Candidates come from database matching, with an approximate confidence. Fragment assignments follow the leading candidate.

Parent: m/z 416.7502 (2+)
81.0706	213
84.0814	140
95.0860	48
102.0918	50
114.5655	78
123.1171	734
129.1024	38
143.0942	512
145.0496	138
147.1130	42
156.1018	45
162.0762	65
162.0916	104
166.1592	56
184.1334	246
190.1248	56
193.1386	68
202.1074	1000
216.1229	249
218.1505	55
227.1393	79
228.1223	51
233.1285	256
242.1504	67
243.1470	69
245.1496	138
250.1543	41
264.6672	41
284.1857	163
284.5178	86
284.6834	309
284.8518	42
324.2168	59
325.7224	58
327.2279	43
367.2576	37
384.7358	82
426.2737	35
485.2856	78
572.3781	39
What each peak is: y1+ +K = 147.1130; y2+ +A = 218.1505; y6+ = 572.3781; y1-H2O+ = 129.1024; a2+ = 233.1285; K-NH3 immonium = 84.0814
Hits:
#1 (+26.02)-AYGLALAK (confidence 0.35)

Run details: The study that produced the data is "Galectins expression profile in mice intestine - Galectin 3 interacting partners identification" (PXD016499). The specimen is from Mus musculus. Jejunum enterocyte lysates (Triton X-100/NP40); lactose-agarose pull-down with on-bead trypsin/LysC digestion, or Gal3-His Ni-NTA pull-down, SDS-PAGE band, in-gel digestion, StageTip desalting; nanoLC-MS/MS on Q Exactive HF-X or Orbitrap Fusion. The sample: strain: C57BL/6; material: jejunum enterocytes. Proteins were cut into peptides with trypsin. The peptide ions were fragmented by HCD.